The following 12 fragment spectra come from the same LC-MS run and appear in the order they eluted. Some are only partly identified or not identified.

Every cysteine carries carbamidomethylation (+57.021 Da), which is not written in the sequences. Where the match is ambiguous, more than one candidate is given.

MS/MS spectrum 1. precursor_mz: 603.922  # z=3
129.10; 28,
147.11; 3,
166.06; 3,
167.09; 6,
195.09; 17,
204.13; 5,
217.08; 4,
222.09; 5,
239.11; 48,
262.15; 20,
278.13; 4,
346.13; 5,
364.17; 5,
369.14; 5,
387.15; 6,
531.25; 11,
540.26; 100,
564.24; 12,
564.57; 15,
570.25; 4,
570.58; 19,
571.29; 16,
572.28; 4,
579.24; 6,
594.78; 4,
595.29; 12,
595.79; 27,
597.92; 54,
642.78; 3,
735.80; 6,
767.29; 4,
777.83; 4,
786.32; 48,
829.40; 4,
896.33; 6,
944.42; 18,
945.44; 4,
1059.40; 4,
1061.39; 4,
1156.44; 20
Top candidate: no reliable match

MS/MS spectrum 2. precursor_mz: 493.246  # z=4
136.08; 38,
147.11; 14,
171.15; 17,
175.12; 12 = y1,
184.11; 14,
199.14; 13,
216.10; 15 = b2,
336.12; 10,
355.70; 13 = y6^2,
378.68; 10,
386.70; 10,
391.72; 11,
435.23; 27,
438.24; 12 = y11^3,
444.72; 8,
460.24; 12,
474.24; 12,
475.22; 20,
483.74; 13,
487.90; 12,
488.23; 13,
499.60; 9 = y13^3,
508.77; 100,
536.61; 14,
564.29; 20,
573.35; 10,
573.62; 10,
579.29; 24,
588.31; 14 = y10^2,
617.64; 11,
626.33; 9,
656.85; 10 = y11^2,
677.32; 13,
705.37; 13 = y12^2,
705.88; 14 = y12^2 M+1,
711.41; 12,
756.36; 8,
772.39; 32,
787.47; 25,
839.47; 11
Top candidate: TNEQSPHSQIHHSTPIR as its M+1 isotope
Confidence: 0.90
Other contenders: none
Theoretical neutral mass: 1967.9562 Da

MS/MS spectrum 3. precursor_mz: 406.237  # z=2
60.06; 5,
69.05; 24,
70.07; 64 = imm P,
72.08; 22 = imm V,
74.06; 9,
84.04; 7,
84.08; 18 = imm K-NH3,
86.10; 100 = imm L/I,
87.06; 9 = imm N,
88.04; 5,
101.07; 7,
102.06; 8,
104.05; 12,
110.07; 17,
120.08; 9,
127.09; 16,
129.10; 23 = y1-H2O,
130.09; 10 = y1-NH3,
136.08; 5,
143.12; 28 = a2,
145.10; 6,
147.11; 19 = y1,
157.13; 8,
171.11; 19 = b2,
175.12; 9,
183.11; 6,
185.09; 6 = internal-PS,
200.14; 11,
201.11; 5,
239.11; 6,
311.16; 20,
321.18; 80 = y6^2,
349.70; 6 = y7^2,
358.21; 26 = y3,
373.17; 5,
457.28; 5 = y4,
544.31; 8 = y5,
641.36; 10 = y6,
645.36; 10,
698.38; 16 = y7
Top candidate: LGPSVPNK
Confidence: 0.99
Other contenders: none
Theoretical neutral mass: 810.4600 Da

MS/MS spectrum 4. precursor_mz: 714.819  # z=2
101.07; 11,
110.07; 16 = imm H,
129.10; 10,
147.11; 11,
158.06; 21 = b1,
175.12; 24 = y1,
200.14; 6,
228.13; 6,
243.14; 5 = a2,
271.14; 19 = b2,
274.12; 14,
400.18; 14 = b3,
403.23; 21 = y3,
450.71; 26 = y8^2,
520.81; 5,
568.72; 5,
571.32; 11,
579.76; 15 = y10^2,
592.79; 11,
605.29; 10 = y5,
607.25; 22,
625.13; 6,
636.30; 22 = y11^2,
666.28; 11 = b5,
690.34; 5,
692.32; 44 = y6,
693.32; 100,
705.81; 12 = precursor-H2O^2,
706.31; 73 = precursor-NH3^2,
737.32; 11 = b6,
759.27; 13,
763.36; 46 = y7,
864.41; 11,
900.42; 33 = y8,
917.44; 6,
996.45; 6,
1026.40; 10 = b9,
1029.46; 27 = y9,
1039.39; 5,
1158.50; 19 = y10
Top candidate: [+43.0058]-NIEEHASSDVER
Confidence: 0.99
Other contenders: none
Theoretical neutral mass: 1427.6277 Da

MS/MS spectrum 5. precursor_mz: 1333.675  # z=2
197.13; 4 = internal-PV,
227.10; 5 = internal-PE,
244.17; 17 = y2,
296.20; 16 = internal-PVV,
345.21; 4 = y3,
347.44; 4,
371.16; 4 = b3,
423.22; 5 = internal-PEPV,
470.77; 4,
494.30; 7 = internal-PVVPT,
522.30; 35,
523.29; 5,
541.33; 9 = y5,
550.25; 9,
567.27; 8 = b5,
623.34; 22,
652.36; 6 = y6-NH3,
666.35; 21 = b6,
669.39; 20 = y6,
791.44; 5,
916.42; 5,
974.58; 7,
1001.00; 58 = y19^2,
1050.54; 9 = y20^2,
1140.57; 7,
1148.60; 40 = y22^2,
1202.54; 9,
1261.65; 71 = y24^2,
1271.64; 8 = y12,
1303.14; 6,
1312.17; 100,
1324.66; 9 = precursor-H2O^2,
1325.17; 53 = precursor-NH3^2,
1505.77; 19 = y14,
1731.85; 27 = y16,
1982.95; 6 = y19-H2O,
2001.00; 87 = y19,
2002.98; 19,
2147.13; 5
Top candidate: [+43.0058]-TPEPVVPTAPEPHPTTSTDQPVTPK
Confidence: 0.90
Other contenders: none
Theoretical neutral mass: 2665.3235 Da

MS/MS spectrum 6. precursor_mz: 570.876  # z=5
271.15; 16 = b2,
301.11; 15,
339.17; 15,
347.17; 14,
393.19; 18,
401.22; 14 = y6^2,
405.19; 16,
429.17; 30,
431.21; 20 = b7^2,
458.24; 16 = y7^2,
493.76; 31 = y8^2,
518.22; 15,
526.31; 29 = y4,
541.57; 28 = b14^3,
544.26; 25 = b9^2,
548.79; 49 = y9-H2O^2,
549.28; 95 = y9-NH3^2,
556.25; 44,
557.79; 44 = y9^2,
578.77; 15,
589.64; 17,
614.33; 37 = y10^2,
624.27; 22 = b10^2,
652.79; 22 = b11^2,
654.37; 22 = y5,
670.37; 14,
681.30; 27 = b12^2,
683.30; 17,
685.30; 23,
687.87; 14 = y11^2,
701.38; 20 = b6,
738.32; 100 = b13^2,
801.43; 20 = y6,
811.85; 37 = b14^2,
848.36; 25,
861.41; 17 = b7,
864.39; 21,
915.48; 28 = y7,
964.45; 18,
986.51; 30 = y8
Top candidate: NRPPHVCPECGGNFLQANFQTHLR as its M+1 isotope
Confidence: 0.90
Other contenders: none
Theoretical neutral mass: 2848.3398 Da

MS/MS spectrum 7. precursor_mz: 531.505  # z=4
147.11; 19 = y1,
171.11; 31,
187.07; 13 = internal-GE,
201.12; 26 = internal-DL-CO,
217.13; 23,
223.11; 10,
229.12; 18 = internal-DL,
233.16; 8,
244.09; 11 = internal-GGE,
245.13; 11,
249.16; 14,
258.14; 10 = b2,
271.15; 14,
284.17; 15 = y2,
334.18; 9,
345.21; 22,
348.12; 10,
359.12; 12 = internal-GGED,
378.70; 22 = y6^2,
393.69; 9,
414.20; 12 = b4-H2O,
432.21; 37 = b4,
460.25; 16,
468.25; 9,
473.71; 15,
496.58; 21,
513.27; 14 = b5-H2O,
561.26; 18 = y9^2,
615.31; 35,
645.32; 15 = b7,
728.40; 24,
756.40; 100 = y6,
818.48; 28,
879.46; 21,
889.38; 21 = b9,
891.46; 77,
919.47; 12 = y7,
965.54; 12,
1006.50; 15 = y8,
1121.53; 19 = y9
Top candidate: KESSVGGEDLDSYPDFLHK
Confidence: 0.99
Other contenders: none
Theoretical neutral mass: 2121.9855 Da

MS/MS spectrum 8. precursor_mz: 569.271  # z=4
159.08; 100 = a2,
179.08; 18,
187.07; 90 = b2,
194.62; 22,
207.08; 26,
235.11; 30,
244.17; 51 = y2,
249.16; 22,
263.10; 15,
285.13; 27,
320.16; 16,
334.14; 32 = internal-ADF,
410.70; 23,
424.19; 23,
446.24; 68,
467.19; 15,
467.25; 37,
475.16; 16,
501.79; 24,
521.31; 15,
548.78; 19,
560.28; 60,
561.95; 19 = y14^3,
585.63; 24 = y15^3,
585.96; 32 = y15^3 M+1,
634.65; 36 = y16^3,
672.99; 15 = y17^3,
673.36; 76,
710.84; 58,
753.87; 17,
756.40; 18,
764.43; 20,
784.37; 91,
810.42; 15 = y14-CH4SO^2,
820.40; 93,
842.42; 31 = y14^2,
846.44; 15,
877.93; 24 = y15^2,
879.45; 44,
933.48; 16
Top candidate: DAADFAICM[+15.9949]HAGRLDEQLPK
Confidence: 0.90
Other contenders: none
Theoretical neutral mass: 2273.0569 Da

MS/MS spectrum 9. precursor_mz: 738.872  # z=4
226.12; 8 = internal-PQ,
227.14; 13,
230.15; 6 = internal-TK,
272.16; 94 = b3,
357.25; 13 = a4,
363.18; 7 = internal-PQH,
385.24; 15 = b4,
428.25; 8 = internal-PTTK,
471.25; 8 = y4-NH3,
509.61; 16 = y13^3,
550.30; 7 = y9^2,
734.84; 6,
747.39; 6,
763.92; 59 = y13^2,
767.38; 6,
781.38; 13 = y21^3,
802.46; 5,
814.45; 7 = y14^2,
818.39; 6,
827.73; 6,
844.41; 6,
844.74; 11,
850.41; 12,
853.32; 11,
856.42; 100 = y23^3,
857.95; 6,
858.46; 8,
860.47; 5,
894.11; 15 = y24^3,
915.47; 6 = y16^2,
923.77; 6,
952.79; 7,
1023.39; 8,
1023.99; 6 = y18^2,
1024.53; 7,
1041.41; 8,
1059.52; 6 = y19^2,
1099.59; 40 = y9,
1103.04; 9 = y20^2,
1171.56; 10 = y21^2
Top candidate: SALIPQHSAGCDSTPTTKPQWSLELAR as its M+1 isotope
Confidence: 0.85
Other contenders: none
Theoretical neutral mass: 2950.4607 Da

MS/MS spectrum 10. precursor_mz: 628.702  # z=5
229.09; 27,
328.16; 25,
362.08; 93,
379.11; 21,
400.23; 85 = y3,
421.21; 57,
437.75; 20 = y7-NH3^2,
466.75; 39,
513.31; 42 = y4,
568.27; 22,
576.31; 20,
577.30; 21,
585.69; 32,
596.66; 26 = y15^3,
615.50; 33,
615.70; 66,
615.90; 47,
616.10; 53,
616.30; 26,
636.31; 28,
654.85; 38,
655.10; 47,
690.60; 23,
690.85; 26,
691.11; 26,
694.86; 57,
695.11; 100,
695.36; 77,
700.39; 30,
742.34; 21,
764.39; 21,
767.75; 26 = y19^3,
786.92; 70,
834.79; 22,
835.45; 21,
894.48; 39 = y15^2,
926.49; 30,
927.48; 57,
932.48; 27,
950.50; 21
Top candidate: CAMCDTVFTHKPLLSSHFDQHLLPQR as its M+1 isotope
Confidence: 0.50
Other contenders: CAMCDTVFTHKPLLSSHFDQ[+0.9840]HLLPQR 0.10
The extra dalton could be deamidation or an isotope peak.

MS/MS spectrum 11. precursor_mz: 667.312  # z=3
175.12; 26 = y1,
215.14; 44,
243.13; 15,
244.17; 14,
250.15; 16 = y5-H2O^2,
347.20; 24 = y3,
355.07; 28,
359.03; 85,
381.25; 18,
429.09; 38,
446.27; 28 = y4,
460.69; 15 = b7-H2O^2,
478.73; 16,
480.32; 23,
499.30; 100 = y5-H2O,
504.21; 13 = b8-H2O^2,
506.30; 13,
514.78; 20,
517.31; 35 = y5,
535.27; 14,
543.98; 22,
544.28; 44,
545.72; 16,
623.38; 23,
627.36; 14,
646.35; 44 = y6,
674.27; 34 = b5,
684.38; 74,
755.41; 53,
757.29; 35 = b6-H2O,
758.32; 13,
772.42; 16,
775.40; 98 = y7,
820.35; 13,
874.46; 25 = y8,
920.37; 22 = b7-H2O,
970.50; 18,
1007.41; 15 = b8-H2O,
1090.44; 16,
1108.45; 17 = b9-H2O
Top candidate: [+43.0058]-SHCFVTYSTVEEAVATR
Confidence: 0.99
Other contenders: none
Theoretical neutral mass: 1998.9105 Da

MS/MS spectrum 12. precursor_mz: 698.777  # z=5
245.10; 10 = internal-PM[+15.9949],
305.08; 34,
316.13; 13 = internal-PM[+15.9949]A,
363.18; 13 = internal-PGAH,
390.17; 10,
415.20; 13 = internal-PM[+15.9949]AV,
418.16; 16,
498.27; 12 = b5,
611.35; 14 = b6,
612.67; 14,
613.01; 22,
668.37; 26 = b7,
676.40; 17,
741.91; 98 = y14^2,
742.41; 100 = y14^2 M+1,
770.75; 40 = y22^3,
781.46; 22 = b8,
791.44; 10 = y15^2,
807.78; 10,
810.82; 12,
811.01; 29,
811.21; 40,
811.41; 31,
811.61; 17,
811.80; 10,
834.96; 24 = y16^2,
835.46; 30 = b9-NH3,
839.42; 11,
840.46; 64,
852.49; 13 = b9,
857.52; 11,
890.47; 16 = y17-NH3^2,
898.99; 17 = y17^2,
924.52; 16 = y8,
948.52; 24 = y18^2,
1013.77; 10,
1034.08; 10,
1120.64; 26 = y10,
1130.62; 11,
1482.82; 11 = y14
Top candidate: AQVQALGLAEAQPM[+15.9949]AVVQSVPGAHPVPVYAFSIK
Confidence: 0.90
Other contenders: none
Theoretical neutral mass: 3488.8490 Da

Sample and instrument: Sampled organism(s): Homo sapiens. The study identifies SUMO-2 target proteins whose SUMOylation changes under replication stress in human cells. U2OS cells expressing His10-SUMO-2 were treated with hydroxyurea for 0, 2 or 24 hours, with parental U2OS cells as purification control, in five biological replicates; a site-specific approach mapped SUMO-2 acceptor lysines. Experimental condition: strain: U2OS; treatment: hydroxyurea; time: 24 h; extract: His10-SUMO-2 conjugate purification (denaturing). Proteolysis was carried out with trypsin. The spectra were recorded with HCD fragmentation.